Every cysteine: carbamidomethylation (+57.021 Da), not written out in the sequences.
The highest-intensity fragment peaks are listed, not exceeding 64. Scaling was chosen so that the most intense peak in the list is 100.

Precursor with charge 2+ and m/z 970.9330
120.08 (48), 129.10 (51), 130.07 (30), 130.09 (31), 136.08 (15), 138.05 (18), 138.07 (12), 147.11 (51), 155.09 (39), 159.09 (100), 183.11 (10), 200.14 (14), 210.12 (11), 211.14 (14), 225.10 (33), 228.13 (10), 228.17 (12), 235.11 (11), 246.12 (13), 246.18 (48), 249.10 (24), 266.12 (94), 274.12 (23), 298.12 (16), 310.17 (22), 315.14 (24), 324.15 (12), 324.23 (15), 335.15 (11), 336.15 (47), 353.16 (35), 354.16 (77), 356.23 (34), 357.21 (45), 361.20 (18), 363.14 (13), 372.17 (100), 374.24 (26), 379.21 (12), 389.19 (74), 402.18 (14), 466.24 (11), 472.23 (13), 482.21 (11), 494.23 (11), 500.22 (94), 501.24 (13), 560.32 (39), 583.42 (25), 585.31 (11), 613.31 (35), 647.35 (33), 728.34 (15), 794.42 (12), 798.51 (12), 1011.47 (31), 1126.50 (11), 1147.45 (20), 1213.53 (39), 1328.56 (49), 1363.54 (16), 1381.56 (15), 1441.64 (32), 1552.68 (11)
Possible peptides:
1. FSHQLN(+0.98)SDGCFSWQVK, 99%
Calculated monoisotopic mass: 1939.8523 Da | Precursor error: -0.4 ppm | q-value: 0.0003 | Neutral mass: 1939.851 Da
Peak labels:
120.08	F immonium
129.10	y1-H2O
130.09	y1-NH3
147.11	y1
159.09	W immonium
200.14	internal-QV-CO
225.10	internal-SH
228.13	internal-QV
228.17	y2-H2O
235.11	b2
246.12	internal-SW-CO
246.18	y2
266.12	internal-HQ
274.12	internal-SW
315.14	internal-WQ
335.15	internal-SHQ-H2O
353.16	internal-SHQ
354.16	b3-H2O
356.23	y3-H2O
357.21	y3-NH3
372.17	b3
374.24	y3
379.21	internal-HQL
402.18	internal-SWQ
466.24	internal-SHQL
472.23	a4
482.21	b4-H2O
494.23	internal-HQLN(+0.98)
500.22	b4
560.32	y4
585.31	a5
613.31	b5
647.35	y5
728.34	b6
794.42	y6
1011.47	y8
1126.50	y9
1147.45	b10
1213.53	y10
1328.56	y11
1363.54	b12-H2O
1381.56	b12
1441.64	y12
1552.68	y13-NH3

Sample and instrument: The digest was prepared with trypsin. Data acquired on Q Exactive.